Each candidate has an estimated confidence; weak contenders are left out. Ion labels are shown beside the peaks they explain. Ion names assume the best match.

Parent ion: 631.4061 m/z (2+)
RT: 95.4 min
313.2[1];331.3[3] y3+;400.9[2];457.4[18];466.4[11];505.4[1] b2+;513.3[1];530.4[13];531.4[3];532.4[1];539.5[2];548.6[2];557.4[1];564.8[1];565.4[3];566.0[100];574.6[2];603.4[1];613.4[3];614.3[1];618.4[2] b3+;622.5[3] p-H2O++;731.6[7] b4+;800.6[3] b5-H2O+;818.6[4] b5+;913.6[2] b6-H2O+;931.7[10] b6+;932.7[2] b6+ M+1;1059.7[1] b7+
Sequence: (+304.21)-TVLLSIQAL (moderate, 80%) or (+304.21)-TVLLSLQAL (very weak, 5%)
The I/L forms fit the peaks equally well.
Measured neutral mass: 1260.798 Da

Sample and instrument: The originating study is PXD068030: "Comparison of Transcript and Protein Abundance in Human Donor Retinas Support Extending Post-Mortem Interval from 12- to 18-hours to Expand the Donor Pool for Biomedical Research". The analysed material came from Homo sapiens. The sample: material: retina (macular punch inferior to fovea); mixed in multiplex: post-mortem interval 12 h and 18 h, 7 donors; fraction: high pH fraction 30% acetonitrile. Protease: trypsin. The mass spectrometer used was Orbitrap Eclipse, with CID as the fragmentation method. MS2 resolution: low (0.5 m/z tolerance).